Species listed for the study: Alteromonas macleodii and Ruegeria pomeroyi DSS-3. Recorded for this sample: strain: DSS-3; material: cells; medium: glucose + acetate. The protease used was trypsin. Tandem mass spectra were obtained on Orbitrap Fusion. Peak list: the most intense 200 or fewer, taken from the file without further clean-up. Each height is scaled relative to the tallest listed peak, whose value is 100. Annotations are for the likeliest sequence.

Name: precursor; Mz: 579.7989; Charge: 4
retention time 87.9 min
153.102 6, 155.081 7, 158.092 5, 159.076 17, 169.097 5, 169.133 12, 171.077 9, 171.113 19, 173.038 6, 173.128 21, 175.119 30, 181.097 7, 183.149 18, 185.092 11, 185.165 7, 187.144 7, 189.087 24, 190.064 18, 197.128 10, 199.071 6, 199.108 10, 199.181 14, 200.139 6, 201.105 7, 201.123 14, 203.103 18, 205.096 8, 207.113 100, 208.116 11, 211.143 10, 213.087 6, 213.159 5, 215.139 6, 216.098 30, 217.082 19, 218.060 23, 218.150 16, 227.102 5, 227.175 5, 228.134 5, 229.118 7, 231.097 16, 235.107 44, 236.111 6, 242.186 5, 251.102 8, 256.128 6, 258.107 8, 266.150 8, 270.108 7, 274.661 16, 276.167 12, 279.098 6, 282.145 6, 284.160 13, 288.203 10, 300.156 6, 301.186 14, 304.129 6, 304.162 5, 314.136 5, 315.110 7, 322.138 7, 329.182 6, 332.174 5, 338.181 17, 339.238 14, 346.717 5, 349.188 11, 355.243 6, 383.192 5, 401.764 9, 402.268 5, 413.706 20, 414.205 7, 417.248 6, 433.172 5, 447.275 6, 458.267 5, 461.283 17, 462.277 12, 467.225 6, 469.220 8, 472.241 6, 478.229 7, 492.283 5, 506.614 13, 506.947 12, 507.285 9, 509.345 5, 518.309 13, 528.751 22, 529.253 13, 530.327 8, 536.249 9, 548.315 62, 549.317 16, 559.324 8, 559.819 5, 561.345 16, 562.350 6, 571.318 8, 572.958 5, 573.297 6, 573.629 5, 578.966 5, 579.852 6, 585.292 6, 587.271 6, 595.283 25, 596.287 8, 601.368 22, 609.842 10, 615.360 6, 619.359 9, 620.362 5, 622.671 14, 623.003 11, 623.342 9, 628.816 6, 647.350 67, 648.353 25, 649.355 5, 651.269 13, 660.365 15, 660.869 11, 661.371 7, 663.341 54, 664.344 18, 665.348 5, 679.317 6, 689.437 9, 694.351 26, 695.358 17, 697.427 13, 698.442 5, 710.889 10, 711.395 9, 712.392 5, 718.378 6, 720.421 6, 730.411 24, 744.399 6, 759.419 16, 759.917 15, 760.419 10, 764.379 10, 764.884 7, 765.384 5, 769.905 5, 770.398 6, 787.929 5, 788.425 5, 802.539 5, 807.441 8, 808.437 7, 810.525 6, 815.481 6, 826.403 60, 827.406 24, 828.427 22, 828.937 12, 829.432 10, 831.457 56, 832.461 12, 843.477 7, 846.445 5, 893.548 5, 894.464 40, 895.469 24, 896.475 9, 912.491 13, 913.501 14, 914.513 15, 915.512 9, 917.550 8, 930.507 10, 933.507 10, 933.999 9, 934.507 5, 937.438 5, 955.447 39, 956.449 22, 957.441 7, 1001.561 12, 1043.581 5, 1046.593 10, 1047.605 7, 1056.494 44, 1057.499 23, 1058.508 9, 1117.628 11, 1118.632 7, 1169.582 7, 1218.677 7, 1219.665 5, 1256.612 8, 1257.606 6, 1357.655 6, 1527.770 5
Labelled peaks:
158.092 y(1)-NH3
175.119 y(1)
207.113 a(2)
208.116 a(2) M+1
235.107 b(2)
236.111 b(2) M+1
266.150 y(5)-NH3++
274.661 y(5)++
276.167 y(2)
304.129 b(3)-H2O
314.136 internal SEP
322.138 b(3)
332.174 y(6)++
339.238 internal PLK
413.706 y(7)++
414.205 y(7)++ M+1
433.172 b(4)-H2O
461.283 y(4)
469.220 y(8)-H2O++
478.229 y(8)++
509.345 internal PLKGL
528.751 y(9)++
529.253 y(9)++ M+1
548.315 y(5)
549.317 y(5) M+1
585.292 y(10)++
622.671 y(17)+++
623.003 y(17)+++ M+1
623.342 y(17)+++ M+2
628.816 y(11)++
663.341 y(6)
664.344 y(6) M+1
665.348 y(6) M+2
718.378 y(20)+++
764.379 y(14)++
764.884 y(14)++ M+1
765.384 y(14)++ M+2
826.403 y(7)
827.406 y(7) M+1
828.427 y(15)++
846.445 b(8)
933.507 y(17)++
937.438 y(8)-H2O
955.447 y(8)
956.449 y(8) M+1
1056.494 y(9)
1057.499 y(9) M+1
1058.508 y(9) M+2
1169.582 y(10)
1256.612 y(11)
1257.606 y(11) M+1
1357.655 y(12)
1527.770 y(14)
Best candidate: YASEPLKGLTSLTEYDSGKTR
Estimated confidence: 99%
Runners-up: nothing close
Modifications: none
Molecular formula: C101H162N26O36
Monoisotopic mass: 2315.1645 Da
Intensity explained: 36%
Backbone bonds with an ion: 18 of 20
Source protein: NADH:ubiquinone oxidoreductase 41 kD complex I subunit (nuoE, Q5LPR9)
Residues: 184-204
Neutral mass: 2315.166 Da
Order not shown by the fragments: P5-L6, G18-K19
Probable second peptide in the scan: RVVYEPVSLVQEYR, charge 3, m/z 579.65; its peaks: y(2) 338.181, b(3) 355.243, y(3) 467.225, b(4) 518.309, y(4) 595.283, b(5) 647.350, y(5) 694.351, b(6) 744.399, y(6) 807.441, b(7) 843.477, y(7) 894.464, b(8) 930.507, b(9) 1043.581